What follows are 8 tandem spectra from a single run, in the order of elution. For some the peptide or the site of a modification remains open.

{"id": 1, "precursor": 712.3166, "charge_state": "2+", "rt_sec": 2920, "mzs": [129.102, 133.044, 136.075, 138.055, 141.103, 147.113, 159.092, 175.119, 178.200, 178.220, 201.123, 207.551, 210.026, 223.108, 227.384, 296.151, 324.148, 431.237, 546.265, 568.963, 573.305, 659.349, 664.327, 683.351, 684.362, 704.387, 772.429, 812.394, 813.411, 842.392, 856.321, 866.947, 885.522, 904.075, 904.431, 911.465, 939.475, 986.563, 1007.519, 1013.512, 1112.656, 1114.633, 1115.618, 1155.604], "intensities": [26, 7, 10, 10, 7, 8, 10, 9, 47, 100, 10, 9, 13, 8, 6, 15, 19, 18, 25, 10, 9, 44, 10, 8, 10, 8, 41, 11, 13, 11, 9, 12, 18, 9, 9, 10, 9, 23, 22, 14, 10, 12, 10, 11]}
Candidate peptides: unassigned

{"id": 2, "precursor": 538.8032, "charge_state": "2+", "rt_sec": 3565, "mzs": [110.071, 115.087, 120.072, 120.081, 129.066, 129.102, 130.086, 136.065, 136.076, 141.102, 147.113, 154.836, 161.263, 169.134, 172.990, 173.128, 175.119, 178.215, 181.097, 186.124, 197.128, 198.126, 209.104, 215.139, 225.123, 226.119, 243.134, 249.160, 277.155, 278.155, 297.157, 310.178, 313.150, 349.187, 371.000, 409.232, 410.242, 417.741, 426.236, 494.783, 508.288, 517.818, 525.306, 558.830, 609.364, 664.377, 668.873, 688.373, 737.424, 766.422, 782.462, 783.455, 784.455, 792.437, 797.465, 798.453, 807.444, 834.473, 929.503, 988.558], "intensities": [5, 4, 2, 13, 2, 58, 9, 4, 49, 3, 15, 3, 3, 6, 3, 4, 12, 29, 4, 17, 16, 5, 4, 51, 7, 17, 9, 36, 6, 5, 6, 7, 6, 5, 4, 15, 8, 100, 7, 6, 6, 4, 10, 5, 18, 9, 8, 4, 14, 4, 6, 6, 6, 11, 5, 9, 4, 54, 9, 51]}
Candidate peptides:
1. ELPQSIVYK (leaning)
Peak annotations:
* 129.102 = y1-H2O
* 130.086 = y1-NH3
* 136.076 = immonium Y
* 147.113 = y1
* 198.126 = internal PQ-CO
* 215.139 = a2
* 225.123 = b2-H2O
* 226.119 = internal PQ
* 243.134 = b2
* 310.178 = y2
* 313.150 = internal PQS
* 409.232 = y7-NH3^2
* 417.741 = y7^2
* 426.236 = internal LPQS
* 525.306 = internal PQSIV
* 609.364 = y5
* 688.373 = internal PQSIVY
* 737.424 = y6
* 834.473 = y7

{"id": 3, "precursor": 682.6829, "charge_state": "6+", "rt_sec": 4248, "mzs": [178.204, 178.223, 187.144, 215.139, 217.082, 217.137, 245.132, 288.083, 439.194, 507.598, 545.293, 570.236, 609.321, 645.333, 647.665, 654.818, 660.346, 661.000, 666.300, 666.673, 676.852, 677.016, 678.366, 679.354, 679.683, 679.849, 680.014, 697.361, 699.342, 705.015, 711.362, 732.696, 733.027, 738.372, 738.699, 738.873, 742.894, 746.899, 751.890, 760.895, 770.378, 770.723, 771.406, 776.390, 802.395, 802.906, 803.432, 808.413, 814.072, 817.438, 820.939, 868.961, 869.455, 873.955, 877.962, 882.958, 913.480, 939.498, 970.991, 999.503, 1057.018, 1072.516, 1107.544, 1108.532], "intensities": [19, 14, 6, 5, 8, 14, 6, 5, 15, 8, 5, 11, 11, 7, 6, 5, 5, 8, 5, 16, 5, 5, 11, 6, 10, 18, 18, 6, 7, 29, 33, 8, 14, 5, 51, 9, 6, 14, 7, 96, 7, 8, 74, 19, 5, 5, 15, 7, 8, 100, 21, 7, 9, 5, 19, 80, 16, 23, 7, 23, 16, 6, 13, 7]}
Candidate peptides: none found

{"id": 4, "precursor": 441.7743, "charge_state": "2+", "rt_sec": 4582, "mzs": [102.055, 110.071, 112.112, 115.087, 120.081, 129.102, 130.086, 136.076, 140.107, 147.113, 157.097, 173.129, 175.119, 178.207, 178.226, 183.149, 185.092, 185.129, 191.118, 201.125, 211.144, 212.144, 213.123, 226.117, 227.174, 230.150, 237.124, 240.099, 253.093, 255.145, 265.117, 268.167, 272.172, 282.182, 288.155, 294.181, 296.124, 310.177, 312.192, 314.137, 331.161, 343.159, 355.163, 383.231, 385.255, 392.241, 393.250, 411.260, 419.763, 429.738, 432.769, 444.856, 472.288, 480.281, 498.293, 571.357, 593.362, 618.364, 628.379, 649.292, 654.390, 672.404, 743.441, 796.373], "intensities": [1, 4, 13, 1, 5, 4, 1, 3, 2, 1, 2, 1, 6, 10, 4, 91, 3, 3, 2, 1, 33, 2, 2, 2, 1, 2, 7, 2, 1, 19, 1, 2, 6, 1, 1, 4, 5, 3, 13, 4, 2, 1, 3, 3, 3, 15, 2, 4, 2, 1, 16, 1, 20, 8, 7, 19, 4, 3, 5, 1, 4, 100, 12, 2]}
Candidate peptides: not identified

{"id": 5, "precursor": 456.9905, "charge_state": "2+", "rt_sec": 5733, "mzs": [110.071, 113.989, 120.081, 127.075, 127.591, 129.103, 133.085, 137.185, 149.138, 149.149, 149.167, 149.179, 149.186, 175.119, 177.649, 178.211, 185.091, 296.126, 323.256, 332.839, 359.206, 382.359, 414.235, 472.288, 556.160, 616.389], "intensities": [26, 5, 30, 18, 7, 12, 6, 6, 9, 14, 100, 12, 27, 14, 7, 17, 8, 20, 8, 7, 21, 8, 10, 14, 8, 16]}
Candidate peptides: unassigned

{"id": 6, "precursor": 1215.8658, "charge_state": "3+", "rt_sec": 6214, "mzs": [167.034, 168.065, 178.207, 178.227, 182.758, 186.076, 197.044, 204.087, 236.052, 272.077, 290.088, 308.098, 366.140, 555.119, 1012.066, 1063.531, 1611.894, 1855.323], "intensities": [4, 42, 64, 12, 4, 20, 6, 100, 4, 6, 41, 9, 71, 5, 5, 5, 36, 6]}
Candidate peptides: not identified

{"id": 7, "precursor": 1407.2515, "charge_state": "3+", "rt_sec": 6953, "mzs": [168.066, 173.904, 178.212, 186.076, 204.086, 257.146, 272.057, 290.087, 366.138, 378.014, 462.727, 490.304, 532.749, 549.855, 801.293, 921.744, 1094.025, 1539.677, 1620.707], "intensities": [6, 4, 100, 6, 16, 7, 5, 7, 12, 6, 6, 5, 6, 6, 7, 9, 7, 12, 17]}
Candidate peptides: unassigned

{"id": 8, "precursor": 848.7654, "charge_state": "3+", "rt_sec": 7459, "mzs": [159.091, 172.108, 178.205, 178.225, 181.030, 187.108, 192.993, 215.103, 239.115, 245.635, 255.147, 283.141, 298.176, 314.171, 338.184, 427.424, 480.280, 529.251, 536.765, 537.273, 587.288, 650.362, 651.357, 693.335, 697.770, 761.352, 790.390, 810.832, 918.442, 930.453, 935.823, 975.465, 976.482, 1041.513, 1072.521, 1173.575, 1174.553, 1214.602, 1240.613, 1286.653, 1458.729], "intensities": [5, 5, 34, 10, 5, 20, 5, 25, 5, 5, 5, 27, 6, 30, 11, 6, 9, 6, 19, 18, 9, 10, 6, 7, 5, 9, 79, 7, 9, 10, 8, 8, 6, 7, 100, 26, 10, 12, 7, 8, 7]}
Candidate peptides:
1. DVAM[+15.9949]TQSPLSLPVTLGQPASISC[+57.0215]R (tentative)
Peak annotations:
* 187.108 = a2
* 215.103 = b2
* 283.141 = internal GQP
* 298.176 = internal SPL
* 693.335 = y6
* 790.390 = y7
* 918.442 = y8
* 975.465 = y9

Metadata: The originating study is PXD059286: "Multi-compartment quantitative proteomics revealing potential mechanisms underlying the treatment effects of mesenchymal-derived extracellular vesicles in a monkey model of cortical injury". Sampled organism(s): Macaca mulatta. The sample: material: depleted plasma; health: cortical injury of primary motor cortex; time: 14 days after injury (before second infusion). Protein cleavage by trypsin. Fragmentation by HCD; spectra measured on Orbitrap Fusion Lumos.